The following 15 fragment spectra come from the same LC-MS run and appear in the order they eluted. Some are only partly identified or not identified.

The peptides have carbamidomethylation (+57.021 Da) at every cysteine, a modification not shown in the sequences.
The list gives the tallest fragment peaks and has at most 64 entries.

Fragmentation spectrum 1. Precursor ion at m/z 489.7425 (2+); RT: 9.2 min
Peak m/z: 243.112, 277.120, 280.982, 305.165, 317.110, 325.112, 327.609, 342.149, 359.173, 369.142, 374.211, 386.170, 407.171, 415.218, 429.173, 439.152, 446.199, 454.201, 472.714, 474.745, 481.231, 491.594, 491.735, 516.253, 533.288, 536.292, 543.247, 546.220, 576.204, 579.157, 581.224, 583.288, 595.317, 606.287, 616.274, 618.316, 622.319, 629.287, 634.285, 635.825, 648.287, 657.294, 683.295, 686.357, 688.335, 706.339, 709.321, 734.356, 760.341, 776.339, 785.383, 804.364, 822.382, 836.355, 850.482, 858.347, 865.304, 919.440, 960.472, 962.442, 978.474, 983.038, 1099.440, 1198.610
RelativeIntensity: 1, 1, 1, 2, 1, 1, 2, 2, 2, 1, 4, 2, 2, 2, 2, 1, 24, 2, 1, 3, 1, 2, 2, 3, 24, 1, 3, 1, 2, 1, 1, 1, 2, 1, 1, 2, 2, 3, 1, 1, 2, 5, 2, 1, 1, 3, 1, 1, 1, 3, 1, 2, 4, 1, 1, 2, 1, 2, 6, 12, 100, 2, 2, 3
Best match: RSSDPNFR, probability 0.99
Marked peaks: 533.288 -> y4+ | 822.382 -> y7+ | 446.199 -> b4+ | 543.247 -> b5+ | 657.294 -> b6+ | 804.364 -> b7+ | 305.165 -> y2-NH3+ | 516.253 -> y4-NH3+ | 359.173 -> y6-H2O++ | 429.173 -> b4-NH3+ | 481.231 -> parent-NH3++ | 978.474 -> parent+

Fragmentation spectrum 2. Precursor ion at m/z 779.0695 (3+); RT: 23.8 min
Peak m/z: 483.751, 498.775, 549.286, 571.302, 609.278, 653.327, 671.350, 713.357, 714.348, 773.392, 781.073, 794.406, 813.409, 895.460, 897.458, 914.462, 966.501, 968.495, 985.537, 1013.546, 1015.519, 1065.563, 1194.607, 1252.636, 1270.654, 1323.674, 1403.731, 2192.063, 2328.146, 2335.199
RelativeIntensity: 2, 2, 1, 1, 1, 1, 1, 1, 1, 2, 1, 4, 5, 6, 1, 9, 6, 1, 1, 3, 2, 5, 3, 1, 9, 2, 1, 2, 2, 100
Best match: INRNDTVTVQEVATGKTETMK, probability 0.90
Marked peaks: 794.406 -> y7+ | 895.460 -> y8+ | 966.501 -> y9+ | 483.751 -> y9++ | 1065.563 -> y10+ | 1194.607 -> y11+ | 714.348 -> b6+ | 813.409 -> b7+ | 914.462 -> b8+ | 1013.546 -> b9+ | 571.302 -> b10++ | 1270.654 -> b11+ | 653.327 -> y12-NH3++ | 1403.731 -> y13-H2O+ | 897.458 -> b8-NH3+ | 1252.636 -> b11-H2O+ | 773.392 -> parent-NH3+++ | 2335.199 -> parent+

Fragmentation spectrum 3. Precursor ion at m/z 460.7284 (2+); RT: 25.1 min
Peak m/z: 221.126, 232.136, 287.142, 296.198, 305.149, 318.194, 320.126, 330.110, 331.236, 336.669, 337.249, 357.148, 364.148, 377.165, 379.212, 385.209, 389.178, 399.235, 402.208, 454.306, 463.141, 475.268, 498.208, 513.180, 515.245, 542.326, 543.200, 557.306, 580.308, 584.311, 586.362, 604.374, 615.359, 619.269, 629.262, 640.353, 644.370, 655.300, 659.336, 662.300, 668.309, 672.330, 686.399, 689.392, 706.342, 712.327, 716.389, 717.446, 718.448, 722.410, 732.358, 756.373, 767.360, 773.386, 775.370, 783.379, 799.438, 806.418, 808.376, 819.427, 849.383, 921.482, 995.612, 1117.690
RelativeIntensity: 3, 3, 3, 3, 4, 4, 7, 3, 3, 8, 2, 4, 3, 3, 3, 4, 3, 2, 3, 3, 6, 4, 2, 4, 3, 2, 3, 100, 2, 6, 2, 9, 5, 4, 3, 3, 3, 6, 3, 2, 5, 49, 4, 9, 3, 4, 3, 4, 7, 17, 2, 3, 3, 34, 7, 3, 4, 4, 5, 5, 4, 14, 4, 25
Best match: FTDPIDGR, probability 0.98
Marked peaks: 232.136 -> y2+ | 557.306 -> y5+ | 672.330 -> y6+ | 336.669 -> y6++ | 773.386 -> y7+ | 364.148 -> b3+ | 655.300 -> y6-NH3+ | 221.126 -> a2+

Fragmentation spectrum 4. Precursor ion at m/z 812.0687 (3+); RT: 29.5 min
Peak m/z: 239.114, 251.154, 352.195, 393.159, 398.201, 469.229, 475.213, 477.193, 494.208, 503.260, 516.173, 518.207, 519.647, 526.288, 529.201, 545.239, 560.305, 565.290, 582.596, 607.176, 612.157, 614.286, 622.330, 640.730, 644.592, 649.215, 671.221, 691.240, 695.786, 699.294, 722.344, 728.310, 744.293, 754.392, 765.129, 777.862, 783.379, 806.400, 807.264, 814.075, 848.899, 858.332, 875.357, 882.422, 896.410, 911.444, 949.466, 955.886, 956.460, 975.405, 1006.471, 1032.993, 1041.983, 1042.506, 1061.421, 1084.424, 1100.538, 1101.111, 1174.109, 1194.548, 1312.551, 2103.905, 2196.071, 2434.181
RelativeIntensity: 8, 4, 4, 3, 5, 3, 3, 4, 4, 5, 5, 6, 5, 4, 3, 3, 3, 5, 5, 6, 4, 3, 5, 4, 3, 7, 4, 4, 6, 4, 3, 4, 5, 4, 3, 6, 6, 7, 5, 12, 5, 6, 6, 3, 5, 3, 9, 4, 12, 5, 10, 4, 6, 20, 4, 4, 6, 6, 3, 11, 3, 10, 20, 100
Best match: THIATPIEEHLNECVHYATAK, probability 0.90
Marked peaks: 949.466 -> y8+ | 1006.471 -> y17++ | 1041.983 -> y18++ | 2196.071 -> y19+ | 239.114 -> b2+ | 352.195 -> b3+ | 565.290 -> b10++ | 777.862 -> y13-NH3++ | 1032.993 -> y18-H2O++ | 806.400 -> parent-NH3+++ | 2434.181 -> parent+

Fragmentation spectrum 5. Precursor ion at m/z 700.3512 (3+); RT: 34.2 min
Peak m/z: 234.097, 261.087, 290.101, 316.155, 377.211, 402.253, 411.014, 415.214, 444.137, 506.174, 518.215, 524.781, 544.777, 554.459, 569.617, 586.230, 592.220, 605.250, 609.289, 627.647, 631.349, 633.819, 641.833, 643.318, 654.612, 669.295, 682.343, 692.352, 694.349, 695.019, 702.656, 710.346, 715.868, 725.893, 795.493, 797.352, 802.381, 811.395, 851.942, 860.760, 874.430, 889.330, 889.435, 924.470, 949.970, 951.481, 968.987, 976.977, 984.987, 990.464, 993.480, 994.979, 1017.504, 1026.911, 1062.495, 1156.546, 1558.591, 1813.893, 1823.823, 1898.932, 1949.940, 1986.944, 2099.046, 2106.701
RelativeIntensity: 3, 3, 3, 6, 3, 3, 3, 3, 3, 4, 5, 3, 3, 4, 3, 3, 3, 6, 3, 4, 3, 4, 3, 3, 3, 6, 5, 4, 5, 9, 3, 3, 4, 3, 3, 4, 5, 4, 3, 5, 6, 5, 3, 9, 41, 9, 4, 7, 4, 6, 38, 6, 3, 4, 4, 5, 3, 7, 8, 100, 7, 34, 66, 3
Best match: LSSDTDVVKTELTTTMTEK, probability 0.90
Marked peaks: 609.289 -> y5+ | 710.346 -> y6+ | 811.395 -> y7+ | 924.470 -> y8+ | 641.833 -> y11++ | 1898.932 -> y17+ | 949.970 -> y17++ | 993.480 -> y18++ | 976.977 -> b18++ | 984.987 -> y18-NH3++ | 694.349 -> parent-H2O+++ | 2099.046 -> parent+ | 290.101 -> internal SSD

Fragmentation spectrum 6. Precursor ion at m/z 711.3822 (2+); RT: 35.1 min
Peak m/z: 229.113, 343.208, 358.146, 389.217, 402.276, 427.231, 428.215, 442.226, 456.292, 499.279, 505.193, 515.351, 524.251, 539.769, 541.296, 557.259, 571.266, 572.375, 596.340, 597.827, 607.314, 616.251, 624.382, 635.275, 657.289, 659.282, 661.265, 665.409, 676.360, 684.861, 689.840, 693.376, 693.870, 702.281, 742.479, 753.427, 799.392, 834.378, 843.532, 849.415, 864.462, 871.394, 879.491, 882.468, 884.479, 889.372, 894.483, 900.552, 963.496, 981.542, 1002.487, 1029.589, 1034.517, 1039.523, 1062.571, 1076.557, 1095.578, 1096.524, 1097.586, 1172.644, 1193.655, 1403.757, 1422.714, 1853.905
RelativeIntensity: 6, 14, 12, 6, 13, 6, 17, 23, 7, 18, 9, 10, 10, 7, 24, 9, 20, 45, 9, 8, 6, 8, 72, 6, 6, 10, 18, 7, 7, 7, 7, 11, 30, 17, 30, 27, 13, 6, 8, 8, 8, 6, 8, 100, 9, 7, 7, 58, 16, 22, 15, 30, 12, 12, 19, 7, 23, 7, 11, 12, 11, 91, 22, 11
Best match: QTYEGTGIGLAIAK, probability 0.99
Marked peaks: 402.276 -> y4+ | 515.351 -> y5+ | 572.375 -> y6+ | 742.479 -> y8+ | 843.532 -> y9+ | 900.552 -> y10+ | 1029.589 -> y11+ | 505.193 -> b4-NH3+ | 1002.487 -> b10-H2O+
Another precursor seems to contribute: IDVNVEEPALAPR, 2+, precursor 711.88. Ions: 343.208 -> y3+ | 442.226 -> b4+ | 456.292 -> y4+ | 541.296 -> b5+ | 624.382 -> y6+ | 753.427 -> y7+ | 882.468 -> y8+ | 1095.578 -> y10+

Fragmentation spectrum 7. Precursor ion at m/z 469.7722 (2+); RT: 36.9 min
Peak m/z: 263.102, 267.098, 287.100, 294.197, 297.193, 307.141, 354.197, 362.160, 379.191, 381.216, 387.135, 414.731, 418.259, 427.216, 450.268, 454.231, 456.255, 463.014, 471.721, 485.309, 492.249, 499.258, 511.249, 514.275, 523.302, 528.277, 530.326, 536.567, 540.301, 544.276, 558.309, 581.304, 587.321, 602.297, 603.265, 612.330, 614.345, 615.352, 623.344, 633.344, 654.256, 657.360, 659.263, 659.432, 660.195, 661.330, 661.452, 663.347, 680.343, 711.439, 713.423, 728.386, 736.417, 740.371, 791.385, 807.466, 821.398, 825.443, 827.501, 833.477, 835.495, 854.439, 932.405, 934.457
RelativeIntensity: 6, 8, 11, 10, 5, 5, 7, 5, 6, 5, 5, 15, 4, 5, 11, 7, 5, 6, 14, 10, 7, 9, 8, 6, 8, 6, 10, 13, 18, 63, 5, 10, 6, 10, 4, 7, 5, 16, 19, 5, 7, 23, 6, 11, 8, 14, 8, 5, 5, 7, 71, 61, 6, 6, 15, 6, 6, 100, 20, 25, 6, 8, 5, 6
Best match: LPAIYSFK, probability 0.99
Marked peaks: 381.216 -> y3+ | 544.276 -> y4+ | 657.360 -> y5+ | 728.386 -> y6+ | 825.443 -> y7+

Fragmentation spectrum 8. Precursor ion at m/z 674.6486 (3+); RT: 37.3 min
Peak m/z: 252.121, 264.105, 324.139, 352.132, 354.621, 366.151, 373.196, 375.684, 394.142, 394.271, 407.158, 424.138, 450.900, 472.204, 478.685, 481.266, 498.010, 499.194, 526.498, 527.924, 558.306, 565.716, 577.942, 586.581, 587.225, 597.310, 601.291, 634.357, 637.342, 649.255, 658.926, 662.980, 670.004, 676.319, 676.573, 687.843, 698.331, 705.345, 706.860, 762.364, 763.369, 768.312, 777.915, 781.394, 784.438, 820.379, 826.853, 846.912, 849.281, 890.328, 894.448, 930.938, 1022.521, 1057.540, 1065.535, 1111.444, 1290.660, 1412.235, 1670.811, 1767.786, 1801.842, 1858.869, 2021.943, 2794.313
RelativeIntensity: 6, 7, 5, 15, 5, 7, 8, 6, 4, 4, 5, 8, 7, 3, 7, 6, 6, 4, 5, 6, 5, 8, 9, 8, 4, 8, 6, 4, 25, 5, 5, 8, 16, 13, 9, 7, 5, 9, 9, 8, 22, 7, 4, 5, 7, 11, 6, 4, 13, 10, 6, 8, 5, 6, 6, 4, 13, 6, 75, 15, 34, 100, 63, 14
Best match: YGMFDTNGNQILDKYDK, probability 0.90
Marked peaks: 781.394 -> y6+ | 597.310 -> y10++ | 762.364 -> y13++ | 1670.811 -> y14+ | 1801.842 -> y15+ | 1858.869 -> y16+ | 352.132 -> b3+ | 499.194 -> b4+ | 324.139 -> a3+ | 394.142 -> internal MFD

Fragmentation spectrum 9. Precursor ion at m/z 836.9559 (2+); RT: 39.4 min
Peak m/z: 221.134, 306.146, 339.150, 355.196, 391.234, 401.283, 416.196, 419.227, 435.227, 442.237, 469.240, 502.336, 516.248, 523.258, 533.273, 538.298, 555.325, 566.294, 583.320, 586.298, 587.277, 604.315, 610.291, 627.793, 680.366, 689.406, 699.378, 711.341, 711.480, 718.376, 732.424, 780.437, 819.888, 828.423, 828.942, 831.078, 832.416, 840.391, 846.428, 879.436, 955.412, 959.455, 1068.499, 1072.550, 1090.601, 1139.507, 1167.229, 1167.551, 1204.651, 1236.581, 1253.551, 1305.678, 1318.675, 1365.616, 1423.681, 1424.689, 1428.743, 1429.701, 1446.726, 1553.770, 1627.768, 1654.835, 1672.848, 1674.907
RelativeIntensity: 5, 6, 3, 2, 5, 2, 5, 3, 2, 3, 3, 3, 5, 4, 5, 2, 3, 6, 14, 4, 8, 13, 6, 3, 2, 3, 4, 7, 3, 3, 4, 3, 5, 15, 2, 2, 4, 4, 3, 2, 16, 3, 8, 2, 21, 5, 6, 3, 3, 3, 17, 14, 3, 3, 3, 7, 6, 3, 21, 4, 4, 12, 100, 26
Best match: ILQNNPNFETTILR, probability 0.99
Marked peaks: 401.283 -> y3+ | 502.336 -> y4+ | 732.424 -> y6+ | 1090.601 -> y9+ | 1204.651 -> y10+ | 1318.675 -> y11+ | 1446.726 -> y12+ | 583.320 -> b5+ | 680.366 -> b6+ | 1428.743 -> y12-H2O+ | 1429.701 -> y12-NH3+ | 566.294 -> b5-NH3+ | 555.325 -> a5+
Another precursor seems to contribute: TFGINALDETSGYQR, 2+, precursor 836.40. Ions: 306.146 -> b3+ | 419.227 -> b4+ | 533.273 -> b5+ | 610.291 -> y5+ | 711.341 -> y6+ | 832.416 -> b8+ | 955.412 -> y8+ | 1068.499 -> y9+ | 1423.681 -> y13+

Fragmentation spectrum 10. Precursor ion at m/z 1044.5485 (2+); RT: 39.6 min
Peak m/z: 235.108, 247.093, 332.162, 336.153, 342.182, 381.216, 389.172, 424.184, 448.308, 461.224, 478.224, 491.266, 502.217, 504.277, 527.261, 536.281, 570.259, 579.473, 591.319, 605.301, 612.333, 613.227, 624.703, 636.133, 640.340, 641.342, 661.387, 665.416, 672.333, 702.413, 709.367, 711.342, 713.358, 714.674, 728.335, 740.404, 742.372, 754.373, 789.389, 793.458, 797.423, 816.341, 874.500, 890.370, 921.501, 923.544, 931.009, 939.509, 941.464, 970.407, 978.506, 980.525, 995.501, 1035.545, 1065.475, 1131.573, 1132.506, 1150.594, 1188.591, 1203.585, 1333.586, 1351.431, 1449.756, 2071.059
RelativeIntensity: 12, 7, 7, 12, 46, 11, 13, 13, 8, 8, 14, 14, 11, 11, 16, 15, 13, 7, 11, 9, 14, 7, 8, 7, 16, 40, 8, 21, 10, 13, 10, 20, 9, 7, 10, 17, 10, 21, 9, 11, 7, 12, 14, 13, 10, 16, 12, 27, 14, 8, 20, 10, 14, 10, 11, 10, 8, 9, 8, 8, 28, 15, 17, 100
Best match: NNIQGIVSLGNSETSQISVK, probability 0.90
Marked peaks: 661.387 -> y6+ | 978.506 -> y9+ | 342.182 -> b3+ | 527.261 -> b5+ | 640.340 -> b6+ | 939.509 -> b9+ | 1131.573 -> y11-H2O+ | 921.501 -> b9-H2O+ | 1035.545 -> parent-H2O++
Another precursor seems to contribute: YTAYAALSNACLYEGTYR, 2+, precursor 1043.98. Ions: 336.153 -> b3+ | 570.259 -> b5+ | 754.373 -> b7+ | 1132.506 -> y9+ | 1333.586 -> y11+

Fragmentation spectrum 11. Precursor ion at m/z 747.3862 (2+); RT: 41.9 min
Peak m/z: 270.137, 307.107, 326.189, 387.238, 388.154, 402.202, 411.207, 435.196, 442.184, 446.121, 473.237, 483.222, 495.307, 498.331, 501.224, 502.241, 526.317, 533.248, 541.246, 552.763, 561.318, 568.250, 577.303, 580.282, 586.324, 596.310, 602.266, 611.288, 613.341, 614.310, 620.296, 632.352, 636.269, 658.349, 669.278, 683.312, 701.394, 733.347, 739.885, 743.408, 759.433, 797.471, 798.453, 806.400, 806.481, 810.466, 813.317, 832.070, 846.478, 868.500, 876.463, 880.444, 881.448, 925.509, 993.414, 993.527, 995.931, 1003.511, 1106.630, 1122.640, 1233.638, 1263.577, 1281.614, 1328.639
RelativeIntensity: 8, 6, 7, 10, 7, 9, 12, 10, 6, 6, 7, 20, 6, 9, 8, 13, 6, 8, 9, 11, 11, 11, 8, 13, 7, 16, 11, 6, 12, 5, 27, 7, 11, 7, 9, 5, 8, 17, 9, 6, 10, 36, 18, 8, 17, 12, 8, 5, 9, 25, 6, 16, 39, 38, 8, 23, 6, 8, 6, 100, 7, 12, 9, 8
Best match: EGSNLLFLSDAAEK, probability 0.90
Marked peaks: 533.248 -> y5+ | 620.296 -> y6+ | 880.444 -> y8+ | 993.527 -> y9+ | 1106.630 -> y10+ | 388.154 -> b4+ | 501.224 -> b5+ | 614.310 -> b6+ | 602.266 -> y6-H2O+ | 483.222 -> b5-H2O+ | 596.310 -> b6-H2O+ | 473.237 -> a5+ | 586.324 -> a6+

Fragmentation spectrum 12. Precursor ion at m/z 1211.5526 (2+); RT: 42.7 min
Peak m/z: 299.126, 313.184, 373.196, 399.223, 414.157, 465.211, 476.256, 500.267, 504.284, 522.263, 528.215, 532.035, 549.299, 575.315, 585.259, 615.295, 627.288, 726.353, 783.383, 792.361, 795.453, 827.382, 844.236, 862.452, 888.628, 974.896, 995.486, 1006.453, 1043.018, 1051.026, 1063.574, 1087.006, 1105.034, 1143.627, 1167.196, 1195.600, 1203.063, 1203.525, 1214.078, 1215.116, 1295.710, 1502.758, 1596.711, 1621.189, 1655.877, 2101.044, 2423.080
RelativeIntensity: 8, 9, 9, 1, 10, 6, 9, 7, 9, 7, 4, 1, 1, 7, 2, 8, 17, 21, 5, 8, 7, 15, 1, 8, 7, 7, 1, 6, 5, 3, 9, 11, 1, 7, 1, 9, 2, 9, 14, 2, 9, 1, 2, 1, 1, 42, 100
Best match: SYYNVVTPDDICAEYGADTLR, probability 0.90
Marked peaks: 504.284 -> y4+ | 575.315 -> y5+ | 995.486 -> y9+ | 528.215 -> b4+ | 627.288 -> b5+ | 726.353 -> b6+ | 1203.063 -> parent-NH3++

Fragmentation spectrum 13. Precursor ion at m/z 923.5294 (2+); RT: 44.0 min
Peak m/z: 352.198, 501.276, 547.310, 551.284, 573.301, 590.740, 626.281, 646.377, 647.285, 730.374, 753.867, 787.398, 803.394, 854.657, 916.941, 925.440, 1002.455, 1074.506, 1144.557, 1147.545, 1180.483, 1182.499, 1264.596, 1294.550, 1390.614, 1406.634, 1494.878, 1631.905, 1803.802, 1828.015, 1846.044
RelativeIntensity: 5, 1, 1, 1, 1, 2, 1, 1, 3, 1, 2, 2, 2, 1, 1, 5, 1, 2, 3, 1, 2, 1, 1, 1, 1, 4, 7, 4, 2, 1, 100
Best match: TLHPPGGATALIAVIGTEK, probability 0.60 or something unlisted, probability 0.40
Marked peaks: 547.310 -> y5+ | 646.377 -> y6+ | 1631.905 -> y17+ | 352.198 -> b3+ | 1846.044 -> parent+

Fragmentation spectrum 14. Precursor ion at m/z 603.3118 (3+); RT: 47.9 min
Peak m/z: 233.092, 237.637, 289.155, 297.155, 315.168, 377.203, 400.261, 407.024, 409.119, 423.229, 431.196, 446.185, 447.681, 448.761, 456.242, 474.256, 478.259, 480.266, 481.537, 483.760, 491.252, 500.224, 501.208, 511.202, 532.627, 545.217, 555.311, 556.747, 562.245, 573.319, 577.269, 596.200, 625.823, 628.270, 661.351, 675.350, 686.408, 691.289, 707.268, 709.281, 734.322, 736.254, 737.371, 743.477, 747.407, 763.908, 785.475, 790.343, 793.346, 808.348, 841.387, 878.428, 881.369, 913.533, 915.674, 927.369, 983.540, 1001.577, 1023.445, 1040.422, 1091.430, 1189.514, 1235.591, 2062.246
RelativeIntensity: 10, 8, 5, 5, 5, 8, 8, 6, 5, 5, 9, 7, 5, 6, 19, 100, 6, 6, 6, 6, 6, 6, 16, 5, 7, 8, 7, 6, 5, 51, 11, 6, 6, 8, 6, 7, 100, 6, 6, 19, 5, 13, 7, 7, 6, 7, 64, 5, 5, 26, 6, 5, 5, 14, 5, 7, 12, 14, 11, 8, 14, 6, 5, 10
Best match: LGMEDYVSQVLVPTEK, probability 0.99
Marked peaks: 377.203 -> y3+ | 474.256 -> y4+ | 573.319 -> y5+ | 686.408 -> y6+ | 785.475 -> y7+ | 913.533 -> y8+ | 431.196 -> b4+ | 709.281 -> b6+ | 808.348 -> b7+ | 1023.445 -> b9+ | 1235.591 -> b11+ | 456.242 -> y4-H2O+ | 555.311 -> y5-H2O+ | 448.761 -> y8-NH3++ | 983.540 -> y9-NH3+ | 790.343 -> b7-H2O+ | 297.155 -> internal VSQ-H2O | 315.168 -> internal VSQ

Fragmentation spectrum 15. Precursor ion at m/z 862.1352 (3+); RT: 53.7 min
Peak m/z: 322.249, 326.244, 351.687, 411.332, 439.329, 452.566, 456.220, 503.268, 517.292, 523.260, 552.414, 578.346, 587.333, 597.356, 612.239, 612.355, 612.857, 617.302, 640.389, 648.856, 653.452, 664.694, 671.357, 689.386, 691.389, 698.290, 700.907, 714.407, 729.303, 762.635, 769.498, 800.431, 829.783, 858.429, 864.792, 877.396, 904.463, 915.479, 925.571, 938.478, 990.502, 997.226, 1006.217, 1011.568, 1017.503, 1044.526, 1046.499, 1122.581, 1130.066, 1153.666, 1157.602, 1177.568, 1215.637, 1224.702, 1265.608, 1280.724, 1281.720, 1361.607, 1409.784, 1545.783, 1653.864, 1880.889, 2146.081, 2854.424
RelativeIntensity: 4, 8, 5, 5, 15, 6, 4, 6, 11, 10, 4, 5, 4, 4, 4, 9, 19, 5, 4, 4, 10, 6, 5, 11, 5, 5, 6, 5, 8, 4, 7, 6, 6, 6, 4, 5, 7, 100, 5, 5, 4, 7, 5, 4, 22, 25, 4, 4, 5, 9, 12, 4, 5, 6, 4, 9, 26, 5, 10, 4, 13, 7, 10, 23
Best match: VIILLTDGVNNAGFIEPETAADIAK, probability 0.90
Marked peaks: 517.292 -> y5+ | 689.386 -> y7+ | 915.479 -> y9+ | 1044.526 -> y10+ | 1157.602 -> y11+ | 2146.081 -> y21+ | 1130.066 -> y22++ | 326.244 -> b3+ | 439.329 -> b4+ | 552.414 -> b5+ | 653.452 -> b6+ | 1280.724 -> b13+ | 1409.784 -> b14-H2O+ | 411.332 -> a4+

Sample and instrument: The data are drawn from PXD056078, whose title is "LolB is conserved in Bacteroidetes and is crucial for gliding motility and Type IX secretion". The material is from Flavobacterium johnsoniae. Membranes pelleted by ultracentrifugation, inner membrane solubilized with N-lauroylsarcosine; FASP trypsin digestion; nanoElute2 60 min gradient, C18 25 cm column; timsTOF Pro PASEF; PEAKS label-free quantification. The proteins had been digested by trypsin. The mass spectrometer was timsTOF Pro.